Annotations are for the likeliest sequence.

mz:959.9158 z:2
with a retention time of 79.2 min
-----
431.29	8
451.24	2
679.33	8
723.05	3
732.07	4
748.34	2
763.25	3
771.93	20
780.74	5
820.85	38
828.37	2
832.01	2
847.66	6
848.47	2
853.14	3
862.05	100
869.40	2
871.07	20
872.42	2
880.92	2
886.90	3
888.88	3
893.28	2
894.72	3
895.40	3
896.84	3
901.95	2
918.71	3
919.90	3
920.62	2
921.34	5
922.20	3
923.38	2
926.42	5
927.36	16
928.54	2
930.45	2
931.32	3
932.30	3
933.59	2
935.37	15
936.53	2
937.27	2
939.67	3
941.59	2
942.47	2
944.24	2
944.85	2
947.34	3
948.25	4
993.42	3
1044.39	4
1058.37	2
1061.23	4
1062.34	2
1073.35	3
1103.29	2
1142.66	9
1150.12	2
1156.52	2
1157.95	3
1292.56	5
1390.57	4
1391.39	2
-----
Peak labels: 679.33 y5+, 993.42 y7+ +FS[Phospho], 1390.57 y10+ +PHY, 763.25 b4+, 926.42 b5+ +Y, 1073.35 b6+ +F, 748.34 y6-H3PO4+, 895.40 y7-H3PO4+, 1058.37 y8-H3PO4+, 1292.56 y10-H3PO4+, 431.29 b2-H3PO4+, 828.37 b5-H3PO4+, 1142.66 b7-H3PO4+, 771.93 b10-H3PO4++, 820.85 b10++ or b11-H3PO4++, 1391.39 y10+ M+1
First choice: [TMTpro]-GS[Phospho]PHYFS[Phospho]PFRPY - firm, 99%
Mass error: -0.3 ppm | Explained intensity: 30% | Bonds covered: 5 of 11 | Protein: Serine/arginine-rich splicing factor 9 (Srsf9, Q9D0B0) | Location: 211-222 | Organism: Mus musculus | Neutral mass: 1917.817 Da | Residues whose order the peaks leave open: G1-S2, P3-H4, P8-Y12

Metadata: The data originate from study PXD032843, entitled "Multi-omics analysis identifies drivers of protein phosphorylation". Biological source: Mus musculus. Sample details: strain: Collaborative Cross strains (mixed in multiplex); material: kidney; treatment: fasted 6 hours; extract: Fe-NTA phosphopeptide enrichment; multiplexed samples: male and female mice of 58 Collaborative Cross strains plus pooled reference. The protease used was trypsin. Ions fragmented via CID. Low-resolution MS/MS; allow 0.5 m/z on fragment masses.